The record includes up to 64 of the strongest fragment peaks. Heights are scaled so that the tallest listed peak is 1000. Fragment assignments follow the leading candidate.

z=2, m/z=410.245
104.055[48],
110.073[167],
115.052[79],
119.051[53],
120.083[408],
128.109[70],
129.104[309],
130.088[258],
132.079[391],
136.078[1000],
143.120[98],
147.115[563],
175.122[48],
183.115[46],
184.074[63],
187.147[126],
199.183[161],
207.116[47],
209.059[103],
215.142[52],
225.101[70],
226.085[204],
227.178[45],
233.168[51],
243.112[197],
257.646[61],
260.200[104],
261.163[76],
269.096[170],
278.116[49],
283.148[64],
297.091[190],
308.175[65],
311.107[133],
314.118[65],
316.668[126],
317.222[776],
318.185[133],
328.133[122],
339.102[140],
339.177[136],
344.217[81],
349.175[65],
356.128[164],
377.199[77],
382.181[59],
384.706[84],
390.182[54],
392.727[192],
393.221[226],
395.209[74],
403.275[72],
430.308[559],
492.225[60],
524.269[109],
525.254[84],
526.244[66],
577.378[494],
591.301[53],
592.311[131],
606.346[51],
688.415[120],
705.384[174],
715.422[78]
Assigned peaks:
147.12 y(1) +K
260.20 y(2) +I
317.22 y(3) +G
430.31 y(4) +L
577.38 y(5) +F
243.11 b(2) +NQ
390.18 b(3) +F
129.10 y(1)-H2O
130.09 y(1)-NH3
688.42 y(6)-NH3
225.10 b(2)-H2O
226.09 b(2)-NH3
318.19 internal FLG
120.08 imm. F
Best hit: NQFLGIK
Probability correct: 0.99
Modified residues: none
Formula: C38H62N10O10
Theoretical neutral mass: 818.4650 Da
Matched intensity: 42%
Neutral mass: 818.475 Da
Order not fixed by the main ion series: N1-Q2

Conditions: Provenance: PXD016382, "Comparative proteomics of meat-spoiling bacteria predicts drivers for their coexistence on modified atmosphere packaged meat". Experimental condition: material: bacterial cells; medium: meat simulation medium; time: exponential growth phase. Proteins were subjected to digestion with trypsin. These are HCD spectra acquired on Q Exactive HF-X.